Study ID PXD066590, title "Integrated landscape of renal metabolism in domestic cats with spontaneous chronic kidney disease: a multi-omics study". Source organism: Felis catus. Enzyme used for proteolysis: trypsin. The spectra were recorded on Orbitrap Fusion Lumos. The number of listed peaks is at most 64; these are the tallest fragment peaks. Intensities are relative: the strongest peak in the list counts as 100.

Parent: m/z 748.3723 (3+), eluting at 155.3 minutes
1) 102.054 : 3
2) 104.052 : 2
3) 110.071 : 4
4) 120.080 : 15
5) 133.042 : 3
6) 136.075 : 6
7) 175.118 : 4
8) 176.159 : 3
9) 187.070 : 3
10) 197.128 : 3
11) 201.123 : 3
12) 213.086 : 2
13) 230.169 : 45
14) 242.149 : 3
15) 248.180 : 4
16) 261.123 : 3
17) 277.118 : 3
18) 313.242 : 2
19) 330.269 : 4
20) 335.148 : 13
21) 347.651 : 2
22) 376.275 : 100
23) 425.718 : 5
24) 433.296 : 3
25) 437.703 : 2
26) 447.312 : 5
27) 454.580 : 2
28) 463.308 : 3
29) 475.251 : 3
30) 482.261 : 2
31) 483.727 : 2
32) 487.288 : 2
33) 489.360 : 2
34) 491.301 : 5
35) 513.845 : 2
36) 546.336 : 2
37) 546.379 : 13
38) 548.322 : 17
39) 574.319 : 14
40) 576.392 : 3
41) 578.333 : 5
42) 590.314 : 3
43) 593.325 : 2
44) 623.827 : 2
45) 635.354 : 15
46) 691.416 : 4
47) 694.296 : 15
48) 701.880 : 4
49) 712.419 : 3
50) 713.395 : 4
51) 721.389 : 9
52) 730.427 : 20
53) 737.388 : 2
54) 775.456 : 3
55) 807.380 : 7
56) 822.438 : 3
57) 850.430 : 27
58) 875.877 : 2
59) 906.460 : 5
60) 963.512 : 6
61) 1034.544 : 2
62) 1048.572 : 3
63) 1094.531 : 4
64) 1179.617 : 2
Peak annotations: 175.118: y1 +R; 335.148: y2 +C[Carbamidomethyl]; 694.296: y5 +PFD; 347.651: y5²⁺; 807.380: y6 +L; 1094.531: y9 +STV; 475.251: b3 +[TMT6plex]-GGM; 574.319: b4 +V; 721.389: b5 +F; 850.430: b6 +E; 963.512: b7 +L; 1034.544: b8 +A; 822.438: a6; 102.054: E immonium; 104.052: M immonium; 120.080: F immonium; 133.042: C(cam) immonium; 230.169: whole tag
Peptide candidates:
1. [TMT6plex]-GGMVFELADSTVLPFDC[Carbamidomethyl]R, very high
Modifications: a TMT 6/10/11-plex tag on the N-terminus and carbamidomethylation on C17 | Formula: C96[13C]4H156N23[15N]O30S2 | Monoisotopic mass: 2242.0965 Da | Intensity explained: 37% | Backbone bonds with an ion: 11 of 17 | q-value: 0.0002 | Protein: Folate hydrolase 1 (FOLH1, A0ABI7Y0K5) | Organism: Felis catus | Order not fixed by the main ion series: G1-M3, S10-V12, P14-D16